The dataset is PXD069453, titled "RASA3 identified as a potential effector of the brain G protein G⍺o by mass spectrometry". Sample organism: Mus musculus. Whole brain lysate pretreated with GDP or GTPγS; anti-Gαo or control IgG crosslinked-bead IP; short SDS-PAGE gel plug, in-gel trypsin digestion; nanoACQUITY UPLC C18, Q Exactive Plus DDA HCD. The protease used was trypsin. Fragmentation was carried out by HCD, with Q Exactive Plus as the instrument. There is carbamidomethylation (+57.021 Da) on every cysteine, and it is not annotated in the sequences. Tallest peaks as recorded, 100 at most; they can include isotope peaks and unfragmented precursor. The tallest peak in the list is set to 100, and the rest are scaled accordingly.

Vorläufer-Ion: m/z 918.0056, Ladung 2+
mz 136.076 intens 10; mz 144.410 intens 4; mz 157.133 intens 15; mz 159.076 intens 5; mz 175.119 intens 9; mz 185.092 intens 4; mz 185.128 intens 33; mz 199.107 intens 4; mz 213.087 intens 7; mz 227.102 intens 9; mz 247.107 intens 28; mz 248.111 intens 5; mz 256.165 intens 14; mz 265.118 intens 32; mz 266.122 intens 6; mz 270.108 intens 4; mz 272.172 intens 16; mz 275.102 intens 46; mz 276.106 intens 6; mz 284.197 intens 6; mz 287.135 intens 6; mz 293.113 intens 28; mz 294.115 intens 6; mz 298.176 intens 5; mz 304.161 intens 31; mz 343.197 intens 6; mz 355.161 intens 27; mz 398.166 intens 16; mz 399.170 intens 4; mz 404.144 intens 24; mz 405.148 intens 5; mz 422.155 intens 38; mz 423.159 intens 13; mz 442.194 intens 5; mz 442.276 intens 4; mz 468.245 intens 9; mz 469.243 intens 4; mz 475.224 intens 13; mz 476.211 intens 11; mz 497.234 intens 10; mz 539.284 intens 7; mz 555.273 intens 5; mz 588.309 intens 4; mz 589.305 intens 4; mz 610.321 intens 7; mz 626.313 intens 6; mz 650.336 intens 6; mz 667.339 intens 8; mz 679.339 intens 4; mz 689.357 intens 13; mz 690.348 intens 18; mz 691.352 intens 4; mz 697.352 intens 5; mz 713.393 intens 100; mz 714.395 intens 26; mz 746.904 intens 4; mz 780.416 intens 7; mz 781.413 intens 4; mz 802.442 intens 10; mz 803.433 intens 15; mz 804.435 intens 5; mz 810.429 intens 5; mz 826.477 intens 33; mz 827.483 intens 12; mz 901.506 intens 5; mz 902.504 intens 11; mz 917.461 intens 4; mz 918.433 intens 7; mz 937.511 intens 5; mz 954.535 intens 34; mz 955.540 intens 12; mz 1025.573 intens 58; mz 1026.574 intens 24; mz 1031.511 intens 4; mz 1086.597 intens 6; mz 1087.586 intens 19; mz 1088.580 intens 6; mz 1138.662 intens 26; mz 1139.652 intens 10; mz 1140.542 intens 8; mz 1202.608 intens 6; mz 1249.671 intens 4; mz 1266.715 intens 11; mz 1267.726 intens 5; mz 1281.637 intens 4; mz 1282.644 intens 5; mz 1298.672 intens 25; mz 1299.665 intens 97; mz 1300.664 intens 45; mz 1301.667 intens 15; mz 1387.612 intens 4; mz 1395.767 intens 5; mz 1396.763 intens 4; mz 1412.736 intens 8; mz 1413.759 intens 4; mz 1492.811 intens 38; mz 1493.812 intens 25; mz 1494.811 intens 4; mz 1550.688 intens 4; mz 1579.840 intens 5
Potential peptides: {"ALASPEQLAQLPSSGLPR": "99%"}
Chemical formula: C80H135N23O26 | Matched intensity: 43% | Protein: TSC22 domain family protein 4 (Tsc22d4, Q9EQN3) | Location: 359-376 | Precursor neutral mass: 1833.997 Da
Interpreted peaks: 713.39 = y7, 1025.57 = y10, 1492.81 = y14, 954.54 = y9, 826.48 = y8, 185.13 = b2, 355.16 = int PEQ, 1138.66 = y11, 714.40 = y7 M+1, 1493.81 = y14 M+1, 1026.57 = y10 M+1, 272.17 = y2, 157.13 = a2, 256.17 = b3, 955.54 = y9 M+1, 827.48 = y8 M+1, 1266.72 = y12, 468.25 = int PEQL, 175.12 = y1, 667.34 = int PEQLAQ, 539.28 = int PEQLA, 343.20 = b4, 1267.73 = y12 M+1, 1395.77 = y13, 442.19 = int SPEQ, 810.43 = b8, 1579.84 = y15, 697.35 = b7, 298.18 = int LPS, 937.51 = y9-17, 1396.76 = y13 M+1, 746.90 = y14^2+, 679.34 = b7-18, 442.28 = y4, 1494.81 = y14 M+2